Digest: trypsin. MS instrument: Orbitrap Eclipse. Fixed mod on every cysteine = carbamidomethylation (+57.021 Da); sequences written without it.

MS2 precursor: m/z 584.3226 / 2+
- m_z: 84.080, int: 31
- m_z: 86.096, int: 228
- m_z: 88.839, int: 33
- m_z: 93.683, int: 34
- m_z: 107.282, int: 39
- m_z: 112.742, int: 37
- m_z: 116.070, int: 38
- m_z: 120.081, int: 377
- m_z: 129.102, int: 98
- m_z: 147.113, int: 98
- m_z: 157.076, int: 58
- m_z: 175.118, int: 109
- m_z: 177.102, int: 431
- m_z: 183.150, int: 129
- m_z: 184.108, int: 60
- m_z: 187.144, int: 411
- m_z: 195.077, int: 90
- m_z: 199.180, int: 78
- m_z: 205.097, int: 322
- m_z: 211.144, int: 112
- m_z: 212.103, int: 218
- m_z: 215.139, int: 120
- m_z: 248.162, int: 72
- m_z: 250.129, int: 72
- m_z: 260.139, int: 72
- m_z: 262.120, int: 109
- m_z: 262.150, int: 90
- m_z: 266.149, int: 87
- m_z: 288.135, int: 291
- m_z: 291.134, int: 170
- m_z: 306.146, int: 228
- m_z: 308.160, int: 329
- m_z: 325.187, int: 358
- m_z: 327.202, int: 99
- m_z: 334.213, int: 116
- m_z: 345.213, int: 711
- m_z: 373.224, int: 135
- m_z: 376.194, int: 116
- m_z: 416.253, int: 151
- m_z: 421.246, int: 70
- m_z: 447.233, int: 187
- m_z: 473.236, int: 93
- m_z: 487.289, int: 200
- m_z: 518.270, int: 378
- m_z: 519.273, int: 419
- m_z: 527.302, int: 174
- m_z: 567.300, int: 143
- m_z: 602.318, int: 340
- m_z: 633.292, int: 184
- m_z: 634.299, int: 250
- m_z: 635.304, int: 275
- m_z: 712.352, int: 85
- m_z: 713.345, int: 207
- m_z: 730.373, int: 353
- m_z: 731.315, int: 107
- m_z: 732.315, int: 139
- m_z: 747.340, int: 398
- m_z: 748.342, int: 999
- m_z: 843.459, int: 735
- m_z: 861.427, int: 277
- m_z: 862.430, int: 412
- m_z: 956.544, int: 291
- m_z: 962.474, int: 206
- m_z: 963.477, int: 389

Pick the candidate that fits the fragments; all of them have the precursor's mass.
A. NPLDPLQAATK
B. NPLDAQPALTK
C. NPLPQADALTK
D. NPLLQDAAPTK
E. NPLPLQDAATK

(D)
Matches (b and y ions) = 7 for A, 7 for B, 7 for C, 12 for D and 7 for E.

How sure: near certain, 99%
Ions assigned: 84.080 is immonium K-17, 86.096 is immonium L/I, 129.102 is y1-18, 147.113 is y1, 184.108 is a2, 195.077 is b2-17, 212.103 is b2, 248.162 is y2, 308.160 is b3-17, 325.187 is b3, 327.202 is y3-18, 345.213 is y3, 416.253 is y4, 421.246 is b4-17, 487.289 is y5, 527.302 is y10^2, 602.318 is y6, 713.345 is y7-17, 730.373 is y7, 843.459 is y8, 956.544 is y9